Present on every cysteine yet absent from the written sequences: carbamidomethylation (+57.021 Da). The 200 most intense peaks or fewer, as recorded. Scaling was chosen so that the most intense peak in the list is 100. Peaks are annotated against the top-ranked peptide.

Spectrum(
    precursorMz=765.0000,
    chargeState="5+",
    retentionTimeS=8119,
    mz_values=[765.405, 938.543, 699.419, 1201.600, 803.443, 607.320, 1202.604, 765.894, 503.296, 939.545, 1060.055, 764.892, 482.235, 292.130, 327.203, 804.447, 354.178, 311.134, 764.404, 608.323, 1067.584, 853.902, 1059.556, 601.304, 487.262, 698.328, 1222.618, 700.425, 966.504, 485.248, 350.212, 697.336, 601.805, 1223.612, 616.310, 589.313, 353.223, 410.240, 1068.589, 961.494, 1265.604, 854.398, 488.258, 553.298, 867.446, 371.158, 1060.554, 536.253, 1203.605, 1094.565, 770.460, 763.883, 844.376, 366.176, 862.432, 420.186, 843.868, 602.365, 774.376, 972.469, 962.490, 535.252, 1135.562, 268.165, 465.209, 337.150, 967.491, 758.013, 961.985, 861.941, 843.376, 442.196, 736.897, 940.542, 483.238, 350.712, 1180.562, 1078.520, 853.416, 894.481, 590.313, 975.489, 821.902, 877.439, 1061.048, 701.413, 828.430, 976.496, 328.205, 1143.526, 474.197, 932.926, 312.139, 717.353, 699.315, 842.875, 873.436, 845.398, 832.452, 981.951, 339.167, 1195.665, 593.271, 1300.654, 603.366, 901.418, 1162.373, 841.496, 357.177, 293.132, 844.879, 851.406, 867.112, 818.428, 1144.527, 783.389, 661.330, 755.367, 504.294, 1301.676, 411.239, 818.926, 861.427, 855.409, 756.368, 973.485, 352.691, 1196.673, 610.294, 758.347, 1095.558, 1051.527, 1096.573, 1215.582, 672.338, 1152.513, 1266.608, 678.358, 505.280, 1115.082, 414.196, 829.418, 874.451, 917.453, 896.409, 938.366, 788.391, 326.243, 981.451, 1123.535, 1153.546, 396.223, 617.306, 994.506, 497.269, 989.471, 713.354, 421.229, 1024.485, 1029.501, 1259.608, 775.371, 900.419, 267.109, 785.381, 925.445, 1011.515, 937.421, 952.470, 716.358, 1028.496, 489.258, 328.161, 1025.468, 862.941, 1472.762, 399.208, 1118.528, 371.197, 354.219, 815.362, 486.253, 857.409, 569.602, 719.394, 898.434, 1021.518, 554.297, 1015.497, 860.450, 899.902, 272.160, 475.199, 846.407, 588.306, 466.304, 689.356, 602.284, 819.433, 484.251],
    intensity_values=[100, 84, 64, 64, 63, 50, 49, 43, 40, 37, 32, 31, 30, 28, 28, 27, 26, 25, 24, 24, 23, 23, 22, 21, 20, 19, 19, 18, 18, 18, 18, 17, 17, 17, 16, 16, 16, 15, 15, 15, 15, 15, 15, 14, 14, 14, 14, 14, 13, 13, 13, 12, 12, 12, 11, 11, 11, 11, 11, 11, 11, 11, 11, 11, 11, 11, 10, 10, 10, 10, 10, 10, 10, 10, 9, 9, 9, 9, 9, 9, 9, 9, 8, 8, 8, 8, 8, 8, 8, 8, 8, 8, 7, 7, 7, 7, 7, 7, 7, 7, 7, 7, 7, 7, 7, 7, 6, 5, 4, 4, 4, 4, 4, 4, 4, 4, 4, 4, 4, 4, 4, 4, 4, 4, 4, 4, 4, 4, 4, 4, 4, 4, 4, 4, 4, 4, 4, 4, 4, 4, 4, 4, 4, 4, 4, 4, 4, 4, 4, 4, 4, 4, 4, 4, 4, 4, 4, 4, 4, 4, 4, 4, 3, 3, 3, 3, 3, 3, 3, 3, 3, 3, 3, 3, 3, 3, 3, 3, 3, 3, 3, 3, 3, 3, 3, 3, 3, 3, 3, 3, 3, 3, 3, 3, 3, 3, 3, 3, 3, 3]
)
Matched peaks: 268.165 int APV, 350.212 y6(2+), 350.712 y6(2+)+i, 352.691 b7(2+), 354.178 int QQP, 357.177 int PTSA, 396.223 int QPVA, 420.186 int YQQ, 482.235 int QQPQ, 483.238 int QQPQ+i, 503.296 y4, 504.294 y4+i, 553.298 int PTSAPV, 554.297 int PTSAPV+i, 589.313 b6-H2O, 590.313 b6-H2O+i, 602.365 y5, 603.366 y5+i, 607.320 b6, 608.323 b6+i, 616.310 int PVYQQ, 678.358 int PQQQPV, 699.419 y6, 700.425 y6+i, 736.897 y14(2+), 770.460 y7, 788.391 b14(2+), 803.443 b8, 804.447 b8+i, 818.428 y15(2+), 818.926 y15(2+)+i, 819.433 y15(2+)+2i, 841.496 y8, 861.941 y16(2+), 867.112 y24(3+), 917.453 y17-NH3(2+), 938.543 y9, 939.545 y9+i, 940.542 y9+2i, 961.494 y18(2+), 966.504 b9, 1059.556 y20(2+), 1060.055 y20(2+)+i, 1060.554 y20(2+)+2i, 1061.048 y20(2+)+3i, 1067.584 y10, 1068.589 y10+i, 1094.565 b10, 1115.082 y21-NH3(2+), 1195.665 y11, 1196.673 y11+i, 1222.618 b11, 1223.612 b11+i, 1301.676 b12-H2O
Ranked matches:
* HIPTSAPVYQQPQQQPVAQSYGGYKEPAAPVSIQR, 99%
Chemical formula: C171H262N48O52 | Theoretical neutral mass: 3819.9333 Da | Precursor error: +7.9 ppm | Bonds covered: 20 of 34 | Protein match: LIM and SH3 domain protein 1 (LASP1, Q14847) | Residues: 163-197 | Taxon: Homo sapiens | Measured neutral mass: 3819.964 Da

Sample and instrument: Sampled organism(s): Homo sapiens. Sample conditions: material: eutopic endometrial stromal cells; method: SILAC spike-in standard, Q Exactive LC-MS/MS. Which fragmentation method? HCD.